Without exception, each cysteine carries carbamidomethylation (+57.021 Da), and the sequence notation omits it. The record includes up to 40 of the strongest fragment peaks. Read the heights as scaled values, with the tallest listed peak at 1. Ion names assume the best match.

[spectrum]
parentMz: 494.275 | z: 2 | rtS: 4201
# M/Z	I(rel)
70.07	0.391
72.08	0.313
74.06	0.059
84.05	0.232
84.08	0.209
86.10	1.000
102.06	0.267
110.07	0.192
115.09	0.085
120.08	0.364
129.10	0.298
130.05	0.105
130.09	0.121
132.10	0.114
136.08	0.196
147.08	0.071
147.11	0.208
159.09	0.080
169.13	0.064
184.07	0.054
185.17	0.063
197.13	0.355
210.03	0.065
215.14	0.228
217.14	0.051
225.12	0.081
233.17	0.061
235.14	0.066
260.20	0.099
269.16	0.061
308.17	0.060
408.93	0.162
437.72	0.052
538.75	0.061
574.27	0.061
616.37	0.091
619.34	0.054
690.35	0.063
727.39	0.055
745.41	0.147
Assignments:
147.11	y1
260.20	y2
616.37	y5
745.41	y6
129.10	y1-H2O
130.09	y1-NH3
727.39	y6-H2O
225.12	b2-H2O
102.06	a1
215.14	a2
84.05	imm. E-H2O
84.08	imm. K-NH3
86.10	imm. L/I
Proposed sequence: ELEENLLK
Confidence in the match: confident
PTMs: none | Chemical formula: C43H74N10O16 | Monoisotopic mass: 986.5284 Da | Share of listed intensity explained: 48% | Backbone bonds with an ion: 4 of 7 | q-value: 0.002 | Species: Nematostella vectensis | Observed mass: 986.535 Da | Order not shown by the fragments: E1-L2, E4-L6

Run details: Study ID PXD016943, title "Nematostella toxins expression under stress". Origin (species): Nematostella vectensis. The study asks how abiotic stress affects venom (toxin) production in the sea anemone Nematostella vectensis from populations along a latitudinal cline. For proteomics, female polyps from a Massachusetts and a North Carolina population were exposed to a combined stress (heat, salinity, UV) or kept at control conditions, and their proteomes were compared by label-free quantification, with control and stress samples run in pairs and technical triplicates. Three female polyps per tube frozen in liquid nitrogen, lysed in 8 M urea/400 mM ammonium bicarbonate, centrifuged, BCA assay; 10 µg protein analysed by LC-MS/MS on Q Exactive Plus, label-free quantification, technical triplicates. Recorded for this sample: material: whole polyps (3 females pooled); strain: North Carolina population; treatment: control (20 °C, normal conditions). The protein sample was treated with trypsin for digestion. MS2 fragmentation method: HCD.